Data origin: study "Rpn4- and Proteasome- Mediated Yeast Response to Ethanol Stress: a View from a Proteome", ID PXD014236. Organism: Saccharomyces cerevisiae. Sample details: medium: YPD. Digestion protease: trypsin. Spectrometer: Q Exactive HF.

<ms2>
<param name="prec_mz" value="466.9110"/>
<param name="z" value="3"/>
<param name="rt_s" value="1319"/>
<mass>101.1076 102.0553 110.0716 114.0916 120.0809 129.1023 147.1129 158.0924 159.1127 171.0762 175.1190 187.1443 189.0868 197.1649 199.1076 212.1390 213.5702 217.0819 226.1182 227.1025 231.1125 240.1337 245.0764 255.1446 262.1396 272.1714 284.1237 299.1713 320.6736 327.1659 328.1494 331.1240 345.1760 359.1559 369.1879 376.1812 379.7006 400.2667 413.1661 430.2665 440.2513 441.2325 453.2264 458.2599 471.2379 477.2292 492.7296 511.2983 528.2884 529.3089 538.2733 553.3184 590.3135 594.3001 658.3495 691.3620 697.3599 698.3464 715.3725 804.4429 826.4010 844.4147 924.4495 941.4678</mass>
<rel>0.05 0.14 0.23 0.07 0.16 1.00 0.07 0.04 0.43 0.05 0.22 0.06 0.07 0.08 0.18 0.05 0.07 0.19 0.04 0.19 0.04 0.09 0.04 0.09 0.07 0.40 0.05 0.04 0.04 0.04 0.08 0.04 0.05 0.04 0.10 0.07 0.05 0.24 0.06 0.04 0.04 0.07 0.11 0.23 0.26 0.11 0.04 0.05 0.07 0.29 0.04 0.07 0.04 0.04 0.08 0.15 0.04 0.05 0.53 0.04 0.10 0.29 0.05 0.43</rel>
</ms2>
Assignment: KTDLPEGEEKPR
Confidence: 99%
Modified residues: none | Bonds covered: 9 of 11 | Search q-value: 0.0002 | Species: Saccharomyces cerevisiae | Neutral mass: 1397.711 Da | Specificity: one end was not made by the enzyme | Stretches of unproven order: K1-D3
Fragment ions: 715.3725 [y6], 941.4678 [y8], 272.1714 [y2], 844.4147 [y7], 529.3089 [y4], 471.2379 [y8++], 400.2667 [y3], 458.2599 [b4], 175.1190 [y1], 227.1025 [int PE], 217.0819 [int TD], 199.1076 [int PE-CO], 102.0553 [immonium E], 826.4010 [y7-H2O], 255.1446 [y2-NH3], 658.3495 [y5], 328.1494 [b3-NH3], 441.2325 [b4-NH3], 189.0868 [int TD-CO], 413.1661 [int PEGE], 212.1390 [b2-H2O], 345.1760 [b3], 511.2983 [y4-H2O], 698.3464 [y6-NH3], 284.1237 [int PEG], 101.1076 [a1], 924.4495 [y8-NH3], 158.0924 [y1-NH3], 697.3599 [y6-H2O], 430.2665 [a4], 320.6736 [y5-H2O++], 327.1659 [b3-H2O], 440.2513 [b4-H2O]